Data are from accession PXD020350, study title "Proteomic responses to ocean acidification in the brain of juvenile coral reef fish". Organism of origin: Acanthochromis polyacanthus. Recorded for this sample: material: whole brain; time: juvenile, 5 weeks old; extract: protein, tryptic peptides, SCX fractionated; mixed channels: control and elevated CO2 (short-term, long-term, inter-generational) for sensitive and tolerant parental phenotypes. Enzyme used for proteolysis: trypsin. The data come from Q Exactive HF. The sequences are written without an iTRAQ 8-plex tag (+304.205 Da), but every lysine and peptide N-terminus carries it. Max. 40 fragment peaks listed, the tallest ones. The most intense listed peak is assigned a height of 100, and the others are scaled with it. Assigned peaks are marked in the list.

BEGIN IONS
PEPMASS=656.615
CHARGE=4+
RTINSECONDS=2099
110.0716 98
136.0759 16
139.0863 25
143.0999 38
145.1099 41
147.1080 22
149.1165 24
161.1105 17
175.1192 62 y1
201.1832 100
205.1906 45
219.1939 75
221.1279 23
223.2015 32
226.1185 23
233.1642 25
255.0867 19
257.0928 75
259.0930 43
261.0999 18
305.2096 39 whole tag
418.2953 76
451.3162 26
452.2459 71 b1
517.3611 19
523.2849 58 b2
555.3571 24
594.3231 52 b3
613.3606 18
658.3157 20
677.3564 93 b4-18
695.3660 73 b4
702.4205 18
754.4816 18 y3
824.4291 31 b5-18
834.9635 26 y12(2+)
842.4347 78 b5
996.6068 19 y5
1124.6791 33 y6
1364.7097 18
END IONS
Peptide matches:
1) M[Oxidation]AATFIGN[Deamidated]STAIQELFKR - highly likely, 85%
PTMs: oxidation on M1 and deamidation on N8 | Formula: C103[13C]14H191N29[15N]2O34S | Monoisotopic mass: 2622.4301 Da | Matched intensity: 40% | Bond coverage: 10 of 17 | Residues the ladder does not order: G7-I12, E14-L15, F16-K17